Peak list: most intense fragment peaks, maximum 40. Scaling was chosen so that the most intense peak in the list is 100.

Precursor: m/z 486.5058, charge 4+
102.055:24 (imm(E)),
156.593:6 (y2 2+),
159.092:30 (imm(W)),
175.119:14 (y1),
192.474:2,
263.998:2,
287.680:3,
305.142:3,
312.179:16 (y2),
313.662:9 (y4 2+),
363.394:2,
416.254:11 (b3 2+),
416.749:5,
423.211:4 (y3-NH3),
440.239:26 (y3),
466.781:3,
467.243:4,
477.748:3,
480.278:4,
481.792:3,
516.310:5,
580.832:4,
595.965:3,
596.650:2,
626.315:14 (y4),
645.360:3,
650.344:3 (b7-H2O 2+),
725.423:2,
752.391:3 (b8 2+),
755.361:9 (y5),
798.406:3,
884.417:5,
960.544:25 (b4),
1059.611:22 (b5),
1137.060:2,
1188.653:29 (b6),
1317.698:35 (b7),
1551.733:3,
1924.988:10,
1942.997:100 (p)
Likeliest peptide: [TMT6plex]-K[TMT6plex]EDEVEEWQHR - 0.99
Modifications: a TMT 6/10/11-plex tag on the N-terminus and a TMT 6/10/11-plex tag on K1 | Elemental formula: C79[13C]8H133N21[15N]2O27 | Calculated mass: 1941.9950 Da | Mass error: -0.5 ppm | Protein match: Ezrin (Ezr, P26040) | Taxon: Mus musculus | Measured neutral mass: 1941.994 Da

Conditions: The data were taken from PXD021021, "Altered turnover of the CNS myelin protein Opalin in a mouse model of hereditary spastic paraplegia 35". The material is from Mus musculus. Sample conditions: material: brain myelin; mixed conditions: wild type and FA2H knockout at 6, 13 and 17 months. Proteolysis: trypsin. The experiment used LTQ Orbitrap Velos as its mass spectrometer. Charge deconvolution was applied to those fragments whose charge was readable.